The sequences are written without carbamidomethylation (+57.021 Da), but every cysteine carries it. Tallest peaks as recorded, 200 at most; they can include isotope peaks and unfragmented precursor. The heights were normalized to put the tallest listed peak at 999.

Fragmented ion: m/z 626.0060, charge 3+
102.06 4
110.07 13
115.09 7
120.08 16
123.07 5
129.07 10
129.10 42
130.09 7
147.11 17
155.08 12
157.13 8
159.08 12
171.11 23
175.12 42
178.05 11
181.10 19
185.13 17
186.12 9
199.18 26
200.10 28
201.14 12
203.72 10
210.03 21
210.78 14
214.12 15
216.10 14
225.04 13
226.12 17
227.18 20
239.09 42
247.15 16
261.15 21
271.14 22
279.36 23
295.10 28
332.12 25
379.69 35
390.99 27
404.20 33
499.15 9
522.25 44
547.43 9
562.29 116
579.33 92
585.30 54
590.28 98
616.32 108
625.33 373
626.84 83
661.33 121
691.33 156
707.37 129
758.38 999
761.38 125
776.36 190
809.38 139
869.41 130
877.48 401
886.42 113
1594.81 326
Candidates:
  ALHSAVQLGLQPASGEAAR (fairly high, 90%)
Modifications: none; Calculated mass: 1874.9963 Da; Error: -0.0 ppm; Matched intensity: 47%; From protein: Uncharacterized protein (CHLRE_12g495500v5, A0A2K3D205); Position in protein: 402-420; Taxon: Chlamydomonas reinhardtii
Interpreted peaks: 758.38 = y8, 877.48 = b9, 869.41 = y9-NH3, 707.37 = b7, 661.33 = y7, 590.28 = y6, 579.33 = b6, 175.12 = y1, 379.69 = y8++, 171.11 = internal AV, 226.12 = internal QP, 185.13 = b2, 216.10 = internal ASG, 110.07 = Imm-H, 159.08 = internal SA, 157.13 = a2, 102.06 = Imm-E

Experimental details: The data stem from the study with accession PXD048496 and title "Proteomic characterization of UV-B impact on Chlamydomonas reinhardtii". Sampled organism(s): Chlamydomonas reinhardtii. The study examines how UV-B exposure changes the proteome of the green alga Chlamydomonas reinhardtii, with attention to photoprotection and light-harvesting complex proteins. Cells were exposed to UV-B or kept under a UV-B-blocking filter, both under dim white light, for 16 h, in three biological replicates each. Sample details: material: cells, membrane-enriched pellet; treatment: control (UV-B blocked); time: 16 h; medium: High Salt Medium. Proteins were proteolysed with trypsin. The peptides were measured on Q Exactive HF.